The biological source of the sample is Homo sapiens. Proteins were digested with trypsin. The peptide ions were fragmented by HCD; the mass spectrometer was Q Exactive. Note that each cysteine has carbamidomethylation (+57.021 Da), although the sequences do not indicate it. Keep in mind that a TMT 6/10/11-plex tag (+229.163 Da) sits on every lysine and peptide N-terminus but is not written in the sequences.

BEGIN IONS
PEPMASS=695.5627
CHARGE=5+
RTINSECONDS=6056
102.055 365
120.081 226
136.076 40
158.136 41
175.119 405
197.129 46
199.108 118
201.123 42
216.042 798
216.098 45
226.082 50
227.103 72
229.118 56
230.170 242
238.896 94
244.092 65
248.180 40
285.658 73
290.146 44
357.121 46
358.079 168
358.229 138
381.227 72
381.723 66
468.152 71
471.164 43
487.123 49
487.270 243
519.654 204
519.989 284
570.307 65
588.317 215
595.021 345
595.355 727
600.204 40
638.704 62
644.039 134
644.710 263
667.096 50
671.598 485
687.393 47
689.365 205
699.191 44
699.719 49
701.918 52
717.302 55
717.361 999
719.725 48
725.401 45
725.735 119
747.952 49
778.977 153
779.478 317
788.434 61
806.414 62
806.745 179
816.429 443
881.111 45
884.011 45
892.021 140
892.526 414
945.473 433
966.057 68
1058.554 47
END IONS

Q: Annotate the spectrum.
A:
m/z 175.119: y1 +R
m/z 290.146: y2 +D
m/z 381.227: y4^2 +KN
m/z 778.977: y9^2
m/z 519.654: y9^3
m/z 892.021: y11^2 +PE
m/z 595.021: y11^3
m/z 644.039: y12^3 +F
m/z 358.229: b1 +Q
m/z 487.270: b2 +E
m/z 588.317: b3 +T
m/z 717.361: b4 +E
m/z 816.429: b5 +V
m/z 945.473: b6 +E
m/z 1058.554: b7 +L
m/z 570.307: b3-18
m/z 689.365: a4
m/z 788.434: a5
m/z 199.108: internal PE-28
m/z 201.123: internal EV-28
m/z 216.098: internal NE-28
m/z 226.082: internal NE-18
m/z 227.103: internal PE
m/z 229.118: internal EV
m/z 244.092: internal NE
m/z 357.121: internal LY[Phospho]
m/z 358.079: internal Y[Phospho]N
m/z 471.164: internal LY[Phospho]N
m/z 487.123: internal Y[Phospho]NE
m/z 600.204: internal ELY[Phospho]N
m/z 102.055: E immonium
m/z 120.081: F immonium
m/z 136.076: Y immonium
m/z 216.042: Y(ph) immonium
m/z 230.170: cleaved tag
m/z 519.989: y9^3 M+1
m/z 595.355: y11^3 M+1

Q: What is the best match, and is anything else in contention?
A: QETEVELY[Phospho]NEFPEPIKLDKNDR
Confidence in the match: confident, 99%